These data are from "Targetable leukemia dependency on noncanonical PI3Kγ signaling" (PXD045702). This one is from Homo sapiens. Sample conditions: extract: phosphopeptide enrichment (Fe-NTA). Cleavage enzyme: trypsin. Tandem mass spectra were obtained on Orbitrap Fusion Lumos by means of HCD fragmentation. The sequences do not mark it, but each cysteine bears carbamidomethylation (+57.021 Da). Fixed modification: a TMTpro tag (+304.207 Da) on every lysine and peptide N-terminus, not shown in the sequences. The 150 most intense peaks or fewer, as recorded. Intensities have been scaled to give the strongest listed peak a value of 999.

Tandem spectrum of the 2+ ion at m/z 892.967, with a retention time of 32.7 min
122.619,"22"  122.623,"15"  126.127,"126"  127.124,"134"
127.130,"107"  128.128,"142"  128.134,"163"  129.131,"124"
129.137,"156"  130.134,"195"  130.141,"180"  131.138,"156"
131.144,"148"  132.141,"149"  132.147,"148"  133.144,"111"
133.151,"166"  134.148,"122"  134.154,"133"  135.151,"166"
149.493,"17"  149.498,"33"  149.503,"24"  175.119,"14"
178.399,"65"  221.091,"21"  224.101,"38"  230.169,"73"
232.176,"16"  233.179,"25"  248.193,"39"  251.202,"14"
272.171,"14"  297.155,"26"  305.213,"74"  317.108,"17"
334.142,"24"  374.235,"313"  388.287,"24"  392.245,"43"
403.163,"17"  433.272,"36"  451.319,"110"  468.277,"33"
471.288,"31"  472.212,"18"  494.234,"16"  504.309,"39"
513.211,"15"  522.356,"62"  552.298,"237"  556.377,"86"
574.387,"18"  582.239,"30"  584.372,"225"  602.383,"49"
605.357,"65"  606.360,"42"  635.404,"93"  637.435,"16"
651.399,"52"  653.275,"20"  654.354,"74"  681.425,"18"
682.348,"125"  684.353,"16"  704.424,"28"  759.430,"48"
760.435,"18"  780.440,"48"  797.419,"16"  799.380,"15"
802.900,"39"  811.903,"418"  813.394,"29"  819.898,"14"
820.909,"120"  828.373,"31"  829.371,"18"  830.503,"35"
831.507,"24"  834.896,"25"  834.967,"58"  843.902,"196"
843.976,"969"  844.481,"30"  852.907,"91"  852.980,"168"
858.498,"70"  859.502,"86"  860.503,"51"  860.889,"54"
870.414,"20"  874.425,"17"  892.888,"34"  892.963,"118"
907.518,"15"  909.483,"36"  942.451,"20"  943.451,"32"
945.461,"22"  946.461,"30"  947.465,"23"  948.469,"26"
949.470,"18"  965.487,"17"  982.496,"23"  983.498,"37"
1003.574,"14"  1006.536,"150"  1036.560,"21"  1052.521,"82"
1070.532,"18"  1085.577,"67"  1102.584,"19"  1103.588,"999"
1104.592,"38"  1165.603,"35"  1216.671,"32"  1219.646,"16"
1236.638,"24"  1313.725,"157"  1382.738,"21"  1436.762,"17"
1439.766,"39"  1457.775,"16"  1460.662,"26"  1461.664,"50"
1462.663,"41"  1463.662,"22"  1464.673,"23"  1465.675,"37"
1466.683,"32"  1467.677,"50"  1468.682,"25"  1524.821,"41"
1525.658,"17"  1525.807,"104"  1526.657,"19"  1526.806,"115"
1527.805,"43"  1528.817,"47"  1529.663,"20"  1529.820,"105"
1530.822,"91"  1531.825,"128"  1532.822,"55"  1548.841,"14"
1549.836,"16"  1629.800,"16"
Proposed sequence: S(ph)PLPPEEEAK
Conf.: very high, 99%
Modifications: phosphorylation on S1 | Elemental formula: C64[13C]14H128N13[15N]4O27P | Calculated monoisotopic mass: 1783.9254 Da | Backbone bonds with an ion: 9 of 9 | Measured neutral mass: 1783.919 Da | Order not fixed by the main ion series: none
Fragment assignments:
  451.319 y1
  522.356 y2
  651.399 y3
  780.440 y4
  909.483 y5
  1006.536 y6
  1103.588 y7
  552.298 y7^2
  1216.671 y8
  1313.725 y9
  472.212 b1
  682.348 b3
  1085.577 y7-H2O
  471.288 b2-H3PO4
  584.372 b3-H3PO4
  681.425 b4-H3PO4
  907.518 b6-H3PO4
  1036.560 b7-H3PO4
  1165.603 b8-H3PO4
  1236.638 b9-H3PO4
  654.354 a3
  843.976 precursor-H3PO4^2
  892.963 precursor^2
  582.239 int(PPEEE)
  653.275 int(PPEEEA)
  305.213 cleaved tag
  126.127 tag reporter
  127.124 tag reporter
  127.130 tag reporter
  128.128 tag reporter
  128.134 tag reporter
  129.131 tag reporter
  129.137 tag reporter
  130.134 tag reporter
  130.141 tag reporter
  131.138 tag reporter
  131.144 tag reporter
  132.141 tag reporter
  132.147 tag reporter
  133.144 tag reporter
  133.151 tag reporter
  134.148 tag reporter
  134.154 tag reporter
  135.151 tag reporter
  844.481 precursor-H3PO4^2+i
  1104.592 y7+i